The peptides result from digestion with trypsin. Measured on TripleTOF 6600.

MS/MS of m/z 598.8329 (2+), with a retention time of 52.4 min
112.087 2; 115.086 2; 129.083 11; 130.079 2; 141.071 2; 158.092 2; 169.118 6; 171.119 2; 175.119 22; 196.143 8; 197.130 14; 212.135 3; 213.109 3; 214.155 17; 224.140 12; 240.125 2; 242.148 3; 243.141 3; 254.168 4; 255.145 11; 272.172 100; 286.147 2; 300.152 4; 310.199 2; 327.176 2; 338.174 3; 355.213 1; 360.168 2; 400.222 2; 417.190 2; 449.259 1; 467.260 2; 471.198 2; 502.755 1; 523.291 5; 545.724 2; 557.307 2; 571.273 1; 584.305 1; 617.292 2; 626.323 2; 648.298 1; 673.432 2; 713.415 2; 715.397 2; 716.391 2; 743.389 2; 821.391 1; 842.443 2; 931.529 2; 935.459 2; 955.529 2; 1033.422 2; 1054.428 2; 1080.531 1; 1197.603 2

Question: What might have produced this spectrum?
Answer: QIIEGVGLDPR (confidence 99%)

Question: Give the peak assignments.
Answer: 112.09: immonium R-NH3; 158.09: y1-NH3; 175.12: y1; 214.16: a2; 224.14: b2-H2O; 242.15: b2; 255.15: y2-NH3; 272.17: y2; 523.29: b5-H2O; 557.31: y5; 842.44: y8; 955.53: y9

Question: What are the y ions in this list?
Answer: y1, y2, y5, y8 and y9.

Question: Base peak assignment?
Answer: Ion y2 is the peak at m/z 272.172: the last 2 residues (PR), charge 1+.

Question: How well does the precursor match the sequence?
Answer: The computed m/z is 598.8353; the error is therefore -4.0 ppm.

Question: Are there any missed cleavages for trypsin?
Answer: None were missed.